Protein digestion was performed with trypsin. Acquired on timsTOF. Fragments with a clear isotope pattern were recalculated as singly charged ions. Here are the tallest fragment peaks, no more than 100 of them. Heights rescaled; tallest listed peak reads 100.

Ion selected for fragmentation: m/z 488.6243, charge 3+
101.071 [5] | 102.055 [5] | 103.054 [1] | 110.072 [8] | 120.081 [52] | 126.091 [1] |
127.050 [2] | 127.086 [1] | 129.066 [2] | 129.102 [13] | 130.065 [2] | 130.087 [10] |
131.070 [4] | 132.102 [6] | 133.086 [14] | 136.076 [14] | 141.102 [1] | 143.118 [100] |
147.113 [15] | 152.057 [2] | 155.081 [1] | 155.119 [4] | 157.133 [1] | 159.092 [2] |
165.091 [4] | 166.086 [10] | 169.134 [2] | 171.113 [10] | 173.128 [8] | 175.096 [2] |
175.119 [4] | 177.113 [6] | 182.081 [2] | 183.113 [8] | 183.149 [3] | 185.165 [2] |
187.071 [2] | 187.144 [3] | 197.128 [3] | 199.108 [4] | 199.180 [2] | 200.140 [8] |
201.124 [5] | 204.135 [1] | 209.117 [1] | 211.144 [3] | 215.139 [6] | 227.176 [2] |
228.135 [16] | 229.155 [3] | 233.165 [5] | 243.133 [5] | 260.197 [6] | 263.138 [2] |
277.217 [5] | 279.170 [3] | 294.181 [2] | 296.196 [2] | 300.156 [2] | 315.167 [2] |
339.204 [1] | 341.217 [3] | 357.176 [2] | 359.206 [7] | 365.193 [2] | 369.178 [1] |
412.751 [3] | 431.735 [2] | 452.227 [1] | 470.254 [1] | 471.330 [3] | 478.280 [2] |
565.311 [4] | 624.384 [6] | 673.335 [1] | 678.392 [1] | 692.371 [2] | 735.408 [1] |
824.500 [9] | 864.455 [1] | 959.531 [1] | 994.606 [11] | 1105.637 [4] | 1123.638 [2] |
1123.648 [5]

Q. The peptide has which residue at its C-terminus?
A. Lysine [K].

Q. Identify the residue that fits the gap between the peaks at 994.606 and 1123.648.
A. Measured gap 129.042 versus residue mass 129.043: a match to glutamate (E).

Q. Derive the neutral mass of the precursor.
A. Using (m/z − 1.00728) × 3, the mass is 1462.851 Da.

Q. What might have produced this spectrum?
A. [Carbamidomethyl]-LGIEGLSLHNILK
Confidence in the match: 0.85

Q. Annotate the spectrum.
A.
  147.113 y1
  260.197 y2
  187.144 y3++
  624.384 y5
  824.500 y7
  412.751 y7++
  994.606 y9
  1123.648 y10
  171.113 b1
  228.135 b2
  341.217 b3
  129.102 y1-H2O
  130.087 y1-NH3
  1105.637 y10-H2O
  959.531 b9-H2O
  143.118 a1
  200.140 a2
  173.128 internal LS-CO
  183.113 internal LS-H2O
  187.071 internal EG
  199.180 internal IL-CO
  201.124 internal LS
  215.139 internal IE-CO
  227.176 internal IL
  243.133 internal IE
  300.156 internal GIE
  357.176 internal GIEG
  365.193 internal LHN
  452.227 internal SLHN
  478.280 internal LHNI
  102.055 imm E
  110.072 imm H

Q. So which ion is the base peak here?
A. The peak at m/z 143.118 is assigned to a1, which represents the first residue (L), charge 1+, minus CO.